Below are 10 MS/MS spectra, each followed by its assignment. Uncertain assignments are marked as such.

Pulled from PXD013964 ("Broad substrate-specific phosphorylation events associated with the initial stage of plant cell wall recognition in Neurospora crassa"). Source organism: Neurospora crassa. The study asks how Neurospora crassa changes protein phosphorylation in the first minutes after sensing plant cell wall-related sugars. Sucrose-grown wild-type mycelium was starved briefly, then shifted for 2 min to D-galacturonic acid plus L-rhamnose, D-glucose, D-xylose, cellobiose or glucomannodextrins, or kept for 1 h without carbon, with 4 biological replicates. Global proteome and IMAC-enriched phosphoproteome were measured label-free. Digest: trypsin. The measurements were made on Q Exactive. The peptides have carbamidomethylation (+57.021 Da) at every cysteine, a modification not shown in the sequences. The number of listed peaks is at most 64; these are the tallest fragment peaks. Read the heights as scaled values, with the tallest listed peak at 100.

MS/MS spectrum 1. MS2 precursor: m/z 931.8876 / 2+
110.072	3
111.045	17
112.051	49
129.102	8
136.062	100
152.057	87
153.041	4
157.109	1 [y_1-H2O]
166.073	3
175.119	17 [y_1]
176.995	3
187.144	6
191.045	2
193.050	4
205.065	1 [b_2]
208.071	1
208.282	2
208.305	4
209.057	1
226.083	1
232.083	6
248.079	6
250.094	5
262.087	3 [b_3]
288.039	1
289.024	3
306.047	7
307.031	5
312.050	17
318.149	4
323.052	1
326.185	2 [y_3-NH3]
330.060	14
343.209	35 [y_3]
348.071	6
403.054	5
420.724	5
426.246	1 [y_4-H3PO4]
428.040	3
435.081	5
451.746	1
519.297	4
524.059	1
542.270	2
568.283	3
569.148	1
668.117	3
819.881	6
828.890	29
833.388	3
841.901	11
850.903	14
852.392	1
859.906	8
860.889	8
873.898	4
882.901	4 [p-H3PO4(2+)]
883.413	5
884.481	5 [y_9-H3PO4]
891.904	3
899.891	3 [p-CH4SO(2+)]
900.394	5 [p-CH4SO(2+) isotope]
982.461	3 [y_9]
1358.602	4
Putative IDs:
- GM[Oxidation]GATSASSDGSGRTT[Phospho]PAR (0.55)
- GM[Oxidation]GATSASS[Phospho]DGSGRTTPAR (0.10)
- GM[Oxidation]GATS[Phospho]ASSDGSGRTTPAR (0.05)
- GM[Oxidation]GATSAS[Phospho]SDGSGRTTPAR (0.05)
Observed mass: 1861.761 Da

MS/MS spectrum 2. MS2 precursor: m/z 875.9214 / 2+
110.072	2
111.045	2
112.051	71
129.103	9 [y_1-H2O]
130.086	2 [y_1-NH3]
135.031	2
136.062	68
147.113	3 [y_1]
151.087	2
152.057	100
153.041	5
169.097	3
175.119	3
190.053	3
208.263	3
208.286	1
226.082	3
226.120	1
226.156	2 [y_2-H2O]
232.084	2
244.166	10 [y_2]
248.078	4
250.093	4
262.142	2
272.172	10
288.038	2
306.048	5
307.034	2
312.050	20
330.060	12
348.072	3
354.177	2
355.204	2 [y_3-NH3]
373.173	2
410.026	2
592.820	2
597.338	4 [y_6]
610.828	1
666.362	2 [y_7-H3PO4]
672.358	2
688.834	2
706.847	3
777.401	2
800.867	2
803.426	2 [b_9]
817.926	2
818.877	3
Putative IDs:
- KSALGTSASPSS[Phospho]PAGQPK (0.75)
- KSALGTSASPS[Phospho]SPAGQPK (0.15)
From protein: tRNA (guanine(10)-N(2))-methyltransferase (NCU04407, Q7RZ67) | Observed mass: 1749.828 Da

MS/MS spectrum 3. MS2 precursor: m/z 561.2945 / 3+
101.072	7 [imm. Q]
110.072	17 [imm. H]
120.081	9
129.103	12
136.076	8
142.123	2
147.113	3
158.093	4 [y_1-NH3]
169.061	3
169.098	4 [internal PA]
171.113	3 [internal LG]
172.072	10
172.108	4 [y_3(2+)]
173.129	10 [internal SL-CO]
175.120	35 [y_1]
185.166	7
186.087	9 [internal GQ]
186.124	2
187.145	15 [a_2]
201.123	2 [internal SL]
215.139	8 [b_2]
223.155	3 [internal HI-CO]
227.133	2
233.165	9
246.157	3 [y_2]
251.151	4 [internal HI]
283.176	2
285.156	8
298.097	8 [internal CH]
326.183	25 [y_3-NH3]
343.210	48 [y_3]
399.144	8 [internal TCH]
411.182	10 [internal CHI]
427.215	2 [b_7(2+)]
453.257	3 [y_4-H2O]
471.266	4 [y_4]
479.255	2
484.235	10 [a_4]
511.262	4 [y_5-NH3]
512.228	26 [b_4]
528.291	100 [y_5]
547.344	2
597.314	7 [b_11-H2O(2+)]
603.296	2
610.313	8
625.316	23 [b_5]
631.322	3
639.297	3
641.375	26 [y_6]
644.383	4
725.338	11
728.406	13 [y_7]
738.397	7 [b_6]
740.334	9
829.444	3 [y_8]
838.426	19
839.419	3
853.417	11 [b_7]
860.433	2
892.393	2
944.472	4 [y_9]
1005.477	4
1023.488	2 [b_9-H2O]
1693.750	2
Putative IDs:
- ITCHILDTSLGQPAR (0.99)
Monoisotopic mass: 1680.8617 Da | From protein: 5-hydroxyisourate hydrolase (NCU01428, V5ILW6) | Observed mass: 1680.862 Da | Residues whose order the peaks leave open: I1-T2, C3-H4

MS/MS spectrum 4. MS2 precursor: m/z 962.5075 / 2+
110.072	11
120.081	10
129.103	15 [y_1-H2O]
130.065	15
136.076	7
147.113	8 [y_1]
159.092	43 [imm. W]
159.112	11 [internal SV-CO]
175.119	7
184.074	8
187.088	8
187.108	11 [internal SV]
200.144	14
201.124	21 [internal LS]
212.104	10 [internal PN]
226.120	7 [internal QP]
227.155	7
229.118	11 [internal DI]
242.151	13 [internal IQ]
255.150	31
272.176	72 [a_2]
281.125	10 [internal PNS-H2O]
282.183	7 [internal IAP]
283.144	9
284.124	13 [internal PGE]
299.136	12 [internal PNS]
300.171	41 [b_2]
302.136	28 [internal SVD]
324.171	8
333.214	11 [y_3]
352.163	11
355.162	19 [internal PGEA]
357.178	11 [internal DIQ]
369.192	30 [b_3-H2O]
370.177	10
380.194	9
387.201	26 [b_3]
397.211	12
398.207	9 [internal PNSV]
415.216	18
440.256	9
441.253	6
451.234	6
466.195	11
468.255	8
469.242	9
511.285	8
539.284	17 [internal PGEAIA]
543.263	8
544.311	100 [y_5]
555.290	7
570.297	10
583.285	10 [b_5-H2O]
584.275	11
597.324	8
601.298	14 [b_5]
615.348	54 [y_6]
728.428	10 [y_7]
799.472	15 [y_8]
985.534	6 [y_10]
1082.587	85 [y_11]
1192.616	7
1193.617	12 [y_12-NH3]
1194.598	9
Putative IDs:
- WLSVDIQPGEAIAPNSVK (0.99)
Monoisotopic mass: 1923.0102 Da | From protein: DnaJ family protein (NCU07414, Q7S1F9) | Observed mass: 1923.000 Da | Residues whose order the peaks leave open: W1-L2, V4-D5, I6-Q7, G9-E10, P14-N15, S16-V17

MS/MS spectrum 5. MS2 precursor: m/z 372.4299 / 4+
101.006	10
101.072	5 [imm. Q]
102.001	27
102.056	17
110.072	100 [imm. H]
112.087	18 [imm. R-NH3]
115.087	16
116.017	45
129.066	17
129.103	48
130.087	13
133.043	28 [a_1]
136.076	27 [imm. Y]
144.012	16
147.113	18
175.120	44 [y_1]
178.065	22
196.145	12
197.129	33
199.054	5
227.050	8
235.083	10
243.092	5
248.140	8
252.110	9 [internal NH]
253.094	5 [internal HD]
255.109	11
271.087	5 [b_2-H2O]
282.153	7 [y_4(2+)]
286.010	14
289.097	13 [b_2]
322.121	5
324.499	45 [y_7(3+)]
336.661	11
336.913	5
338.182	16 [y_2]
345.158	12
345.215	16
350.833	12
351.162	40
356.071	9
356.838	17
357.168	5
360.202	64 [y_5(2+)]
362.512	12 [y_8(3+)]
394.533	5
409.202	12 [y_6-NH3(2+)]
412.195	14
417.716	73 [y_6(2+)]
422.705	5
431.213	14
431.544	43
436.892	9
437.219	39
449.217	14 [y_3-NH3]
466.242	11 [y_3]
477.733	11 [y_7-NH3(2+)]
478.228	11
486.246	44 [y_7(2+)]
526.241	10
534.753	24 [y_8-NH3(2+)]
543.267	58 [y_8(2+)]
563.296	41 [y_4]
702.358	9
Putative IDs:
- CQINHDRPQYR (0.99)
Monoisotopic mass: 1485.6895 Da | From protein: Replication protein A subunit (rpa-1, Q1K7R9) | Observed mass: 1485.690 Da | Residues whose order the peaks leave open: C1-Q2

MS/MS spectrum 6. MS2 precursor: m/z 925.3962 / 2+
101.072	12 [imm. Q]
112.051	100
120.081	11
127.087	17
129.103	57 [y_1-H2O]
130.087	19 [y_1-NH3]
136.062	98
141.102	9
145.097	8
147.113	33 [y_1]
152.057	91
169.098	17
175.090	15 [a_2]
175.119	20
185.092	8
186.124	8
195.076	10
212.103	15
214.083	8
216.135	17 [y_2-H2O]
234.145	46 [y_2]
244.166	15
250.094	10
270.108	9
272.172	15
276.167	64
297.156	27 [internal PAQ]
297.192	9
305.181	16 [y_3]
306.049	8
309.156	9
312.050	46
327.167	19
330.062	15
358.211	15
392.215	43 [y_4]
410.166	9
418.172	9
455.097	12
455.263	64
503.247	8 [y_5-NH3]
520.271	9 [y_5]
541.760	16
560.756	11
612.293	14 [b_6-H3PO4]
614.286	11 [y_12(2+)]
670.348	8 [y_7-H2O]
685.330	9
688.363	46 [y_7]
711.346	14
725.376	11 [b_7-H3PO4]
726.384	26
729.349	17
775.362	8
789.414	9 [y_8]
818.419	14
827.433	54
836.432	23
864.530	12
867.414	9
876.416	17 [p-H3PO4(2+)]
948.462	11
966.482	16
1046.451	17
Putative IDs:
- AMPS[Phospho]RSLS[Phospho]ATPAQSASK (0.40)
- AMPSRS[Phospho]LS[Phospho]ATPAQSASK (0.40)
- AMPSRS[Phospho]LSAT[Phospho]PAQSASK (0.10)
From protein: Chromo domain-containing protein (NCU08362, V5IQU3) | Observed mass: 1848.778 Da

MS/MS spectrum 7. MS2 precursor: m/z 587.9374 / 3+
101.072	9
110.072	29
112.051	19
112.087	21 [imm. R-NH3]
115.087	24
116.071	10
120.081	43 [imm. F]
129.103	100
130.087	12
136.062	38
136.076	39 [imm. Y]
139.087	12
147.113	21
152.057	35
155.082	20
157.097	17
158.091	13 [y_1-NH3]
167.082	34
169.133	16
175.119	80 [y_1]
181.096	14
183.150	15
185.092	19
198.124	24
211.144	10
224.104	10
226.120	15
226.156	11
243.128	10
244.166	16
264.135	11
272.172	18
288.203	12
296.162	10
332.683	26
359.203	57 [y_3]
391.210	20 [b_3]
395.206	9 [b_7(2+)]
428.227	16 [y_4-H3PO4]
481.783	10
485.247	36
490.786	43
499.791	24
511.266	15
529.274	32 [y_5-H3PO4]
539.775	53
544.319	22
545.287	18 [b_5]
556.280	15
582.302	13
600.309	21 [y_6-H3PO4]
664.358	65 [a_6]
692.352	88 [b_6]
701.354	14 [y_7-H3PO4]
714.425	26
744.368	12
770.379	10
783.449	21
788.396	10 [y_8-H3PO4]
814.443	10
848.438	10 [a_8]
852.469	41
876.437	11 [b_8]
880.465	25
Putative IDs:
- YARPGFPSSTATS[Phospho]PSR (0.95)
Monoisotopic mass: 1760.7883 Da | From protein: TORC1 growth control complex subunit Kog1 (NCU00621, Q7SI31) | Observed mass: 1760.790 Da | Residues whose order the peaks leave open: Y1-R3, P4-G5, S9-S13, P14-S15

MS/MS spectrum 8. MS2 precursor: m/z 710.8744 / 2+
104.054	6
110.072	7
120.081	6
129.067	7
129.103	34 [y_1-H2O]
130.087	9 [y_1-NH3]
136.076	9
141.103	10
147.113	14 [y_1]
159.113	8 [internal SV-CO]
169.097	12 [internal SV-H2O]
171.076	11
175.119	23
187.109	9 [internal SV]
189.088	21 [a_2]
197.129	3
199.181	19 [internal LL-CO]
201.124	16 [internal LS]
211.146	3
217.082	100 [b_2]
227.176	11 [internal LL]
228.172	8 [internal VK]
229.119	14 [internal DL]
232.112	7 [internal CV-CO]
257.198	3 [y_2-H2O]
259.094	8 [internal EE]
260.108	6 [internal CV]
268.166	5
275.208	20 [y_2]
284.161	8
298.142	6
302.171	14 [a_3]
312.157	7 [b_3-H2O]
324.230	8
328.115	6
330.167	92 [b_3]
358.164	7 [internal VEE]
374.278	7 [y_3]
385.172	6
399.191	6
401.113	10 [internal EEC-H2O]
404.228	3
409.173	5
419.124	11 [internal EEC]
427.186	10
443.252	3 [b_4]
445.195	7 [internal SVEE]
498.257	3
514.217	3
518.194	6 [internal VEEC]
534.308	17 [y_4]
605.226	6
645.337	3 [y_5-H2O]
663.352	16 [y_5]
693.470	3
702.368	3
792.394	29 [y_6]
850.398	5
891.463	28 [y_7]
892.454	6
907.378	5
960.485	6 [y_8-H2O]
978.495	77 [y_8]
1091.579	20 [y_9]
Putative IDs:
- TDLLSVEECVKK (0.99)
Monoisotopic mass: 1419.7279 Da | From protein: Adenylyl-sulfate kinase (NCU09896, Q7S203) | Observed mass: 1419.734 Da | Residues whose order the peaks leave open: T1-D2

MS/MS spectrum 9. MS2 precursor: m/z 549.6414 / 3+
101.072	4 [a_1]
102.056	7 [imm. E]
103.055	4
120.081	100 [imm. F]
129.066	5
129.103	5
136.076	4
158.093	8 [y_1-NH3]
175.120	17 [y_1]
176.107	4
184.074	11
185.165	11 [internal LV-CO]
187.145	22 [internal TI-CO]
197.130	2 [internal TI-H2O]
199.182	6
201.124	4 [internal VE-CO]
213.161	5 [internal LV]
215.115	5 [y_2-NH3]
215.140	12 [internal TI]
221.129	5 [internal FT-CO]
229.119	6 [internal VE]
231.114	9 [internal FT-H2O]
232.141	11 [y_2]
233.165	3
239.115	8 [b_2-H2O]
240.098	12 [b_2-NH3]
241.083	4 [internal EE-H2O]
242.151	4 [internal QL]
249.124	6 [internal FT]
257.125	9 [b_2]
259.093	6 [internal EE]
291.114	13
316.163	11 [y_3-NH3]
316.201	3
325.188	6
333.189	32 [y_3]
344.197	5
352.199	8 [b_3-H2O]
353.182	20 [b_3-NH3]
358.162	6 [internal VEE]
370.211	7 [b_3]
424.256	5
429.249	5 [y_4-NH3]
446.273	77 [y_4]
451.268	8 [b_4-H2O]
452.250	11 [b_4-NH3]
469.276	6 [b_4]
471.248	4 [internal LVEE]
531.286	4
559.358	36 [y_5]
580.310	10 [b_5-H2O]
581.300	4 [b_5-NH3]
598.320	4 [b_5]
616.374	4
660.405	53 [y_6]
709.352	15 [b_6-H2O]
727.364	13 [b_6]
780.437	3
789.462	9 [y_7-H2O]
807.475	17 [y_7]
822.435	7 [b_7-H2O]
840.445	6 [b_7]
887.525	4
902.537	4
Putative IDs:
- QQLVEELFTIITGR (0.99)
Monoisotopic mass: 1645.9039 Da | From protein: Pumilio domain-containing protein (NCU09380, Q7SCW4) | Observed mass: 1645.902 Da | Residues whose order the peaks leave open: none

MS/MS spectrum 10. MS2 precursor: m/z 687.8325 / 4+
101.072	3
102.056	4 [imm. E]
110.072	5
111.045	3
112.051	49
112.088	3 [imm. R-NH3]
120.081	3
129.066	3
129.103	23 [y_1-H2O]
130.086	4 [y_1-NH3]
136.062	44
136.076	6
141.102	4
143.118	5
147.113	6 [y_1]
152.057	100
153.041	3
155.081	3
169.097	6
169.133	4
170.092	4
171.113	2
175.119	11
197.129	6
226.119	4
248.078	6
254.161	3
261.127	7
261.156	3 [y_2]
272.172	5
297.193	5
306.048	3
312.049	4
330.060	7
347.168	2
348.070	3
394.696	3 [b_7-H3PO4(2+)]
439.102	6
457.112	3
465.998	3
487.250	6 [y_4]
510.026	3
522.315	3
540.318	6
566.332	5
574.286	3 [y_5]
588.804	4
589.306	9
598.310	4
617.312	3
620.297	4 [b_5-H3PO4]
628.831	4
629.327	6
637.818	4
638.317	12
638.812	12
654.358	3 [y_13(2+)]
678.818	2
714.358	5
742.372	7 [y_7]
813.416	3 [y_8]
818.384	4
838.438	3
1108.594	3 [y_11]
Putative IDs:
- RKT[Phospho]AT[Phospho]PAEEAEPAKPVVAPASPENK (0.90)
Monoisotopic mass: 2747.2932 Da | From protein: HMG box domain-containing protein (NCU03126, Q7SFW9) | Observed mass: 2747.301 Da | Residues whose order the peaks leave open: R1-P12, A13-K14, P15-V17, P19-A20, P22-E23